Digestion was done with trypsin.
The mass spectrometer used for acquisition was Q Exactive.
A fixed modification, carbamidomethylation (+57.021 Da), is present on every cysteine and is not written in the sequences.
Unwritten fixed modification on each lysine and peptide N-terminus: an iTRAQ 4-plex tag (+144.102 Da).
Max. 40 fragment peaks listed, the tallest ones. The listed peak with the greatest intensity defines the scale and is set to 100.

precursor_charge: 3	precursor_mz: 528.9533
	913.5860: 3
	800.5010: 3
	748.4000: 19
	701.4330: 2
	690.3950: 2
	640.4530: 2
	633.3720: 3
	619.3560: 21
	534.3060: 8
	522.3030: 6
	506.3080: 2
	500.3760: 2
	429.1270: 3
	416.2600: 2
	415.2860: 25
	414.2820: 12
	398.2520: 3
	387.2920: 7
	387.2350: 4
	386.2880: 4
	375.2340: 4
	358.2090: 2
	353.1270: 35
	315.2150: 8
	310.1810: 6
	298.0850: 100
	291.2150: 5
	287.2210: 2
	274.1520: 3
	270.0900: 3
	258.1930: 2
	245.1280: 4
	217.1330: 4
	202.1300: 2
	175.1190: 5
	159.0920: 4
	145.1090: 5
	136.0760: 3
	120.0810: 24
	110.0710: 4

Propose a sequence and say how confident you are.
EIFVDFAPFLSR
Estimated confidence: 0.99
Close rivals: none close

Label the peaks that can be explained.
imm F (120.0810), intact tag (145.1090), y1 (175.1190), b1 (274.1520), y5++ (310.1810), y3-NH3 (358.2090), y3 (375.2340), b2 (387.2350), a3 (506.3080), y4 (522.3030), b3 (534.3060), y5 (619.3560), b4 (633.3720), y6 (690.3950), b5 (748.4000)

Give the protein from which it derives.
Neurobeachin (Nbea, Q9EPN1), residues 1891 to 1902; the same sequence is also encoded elsewhere (other genes: 1).

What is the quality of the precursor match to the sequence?
From the calculated m/z, 528.9563, an error of -5.6 ppm follows.

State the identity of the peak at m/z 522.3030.
The peak at m/z 522.3030 is assigned to y4, which represents the last 4 residues (FLSR), charge 1+.

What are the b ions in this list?
b1, b2, b3, b4 and b5.